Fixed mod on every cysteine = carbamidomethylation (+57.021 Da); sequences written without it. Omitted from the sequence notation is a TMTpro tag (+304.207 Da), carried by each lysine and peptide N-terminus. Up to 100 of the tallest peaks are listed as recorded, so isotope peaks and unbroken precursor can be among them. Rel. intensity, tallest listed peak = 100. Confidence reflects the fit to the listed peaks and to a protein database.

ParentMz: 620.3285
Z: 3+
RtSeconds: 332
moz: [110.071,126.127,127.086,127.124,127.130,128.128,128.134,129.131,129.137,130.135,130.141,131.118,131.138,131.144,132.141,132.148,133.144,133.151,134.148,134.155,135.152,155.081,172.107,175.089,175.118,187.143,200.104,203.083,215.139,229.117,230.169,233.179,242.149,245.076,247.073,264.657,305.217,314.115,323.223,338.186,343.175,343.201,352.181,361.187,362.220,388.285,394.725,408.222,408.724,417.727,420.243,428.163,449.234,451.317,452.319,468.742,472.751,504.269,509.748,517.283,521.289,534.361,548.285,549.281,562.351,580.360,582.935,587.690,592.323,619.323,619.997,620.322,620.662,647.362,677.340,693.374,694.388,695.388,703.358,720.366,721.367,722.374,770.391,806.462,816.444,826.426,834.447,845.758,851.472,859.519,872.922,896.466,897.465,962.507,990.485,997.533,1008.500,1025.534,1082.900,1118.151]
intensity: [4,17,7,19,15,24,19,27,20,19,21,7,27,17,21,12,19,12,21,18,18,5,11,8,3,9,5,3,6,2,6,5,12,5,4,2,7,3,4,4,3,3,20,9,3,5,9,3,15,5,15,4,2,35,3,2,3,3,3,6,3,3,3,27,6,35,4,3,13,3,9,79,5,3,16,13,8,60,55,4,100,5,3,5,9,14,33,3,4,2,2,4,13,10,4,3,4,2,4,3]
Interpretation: DEATLQAMDEK (very high, 99%)
Modified residues: only the fixed ones
Elemental formula: C66[13C]14H133N15[15N]4O28S
Theoretical neutral mass: 1857.9639 Da
Precursor mass error: -0.1 ppm
Explained intensity: 80%
Cleavages seen: 9 of 10
Species: Homo sapiens
Stretches of unproven order: A3-T4
Ion assignments:
| m/z | ion |
|---|---|
| 451.317 | y1+ |
| 580.360 | y2+ |
| 695.388 | y3+ |
| 826.426 | y4+ |
| 897.465 | y5+ |
| 449.234 | y5++ |
| 1025.534 | y6+ |
| 720.366 | y10++ |
| 420.243 | b1+ |
| 549.281 | b2+ |
| 721.367 | b4+ |
| 834.447 | b5+ |
| 962.507 | b6+ |
| 562.351 | y2-H2O+ |
| 1008.500 | y6-NH3+ |
| 703.358 | b4-H2O+ |
| 816.444 | b5-H2O+ |
| 521.289 | a2+ |
| 592.323 | a3+ |
| 693.374 | a4+ |
| 620.322 | precursor+++ |
| 172.107 | internal QA-CO |
| 175.089 | internal AM-CO |
| 187.143 | internal TL-CO |
| 200.104 | internal QA |
| 203.083 | internal AM |
| 215.139 | internal TL |
| 242.149 | internal LQ |
| 245.076 | internal DE |
| 247.073 | internal MD |
| 126.127 | reporter |
| 127.124 | reporter |
| 127.130 | reporter |
| 128.128 | reporter |
| 128.134 | reporter |
| 129.131 | reporter |
| 129.137 | reporter |
| 130.135 | reporter |
| 130.141 | reporter |
| 131.138 | reporter |
| 131.144 | reporter |
| 132.141 | reporter |
| 132.148 | reporter |
| 133.144 | reporter |
| 133.151 | reporter |
| 134.148 | reporter |
| 134.155 | reporter |
| 135.152 | reporter |
| 452.319 | y1+ isotope |
| 620.662 | precursor+++ isotope |
| 722.374 | b4+ isotope |

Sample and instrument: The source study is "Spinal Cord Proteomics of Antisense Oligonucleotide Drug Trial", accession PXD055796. The sample was sourced from Homo sapiens. Sample details: run type: fraction series; material: spinal cord tissue; extract: high-pH reversed-phase peptide fraction; fraction: 43. Digested with trypsin. These are HCD spectra acquired on Orbitrap Astral.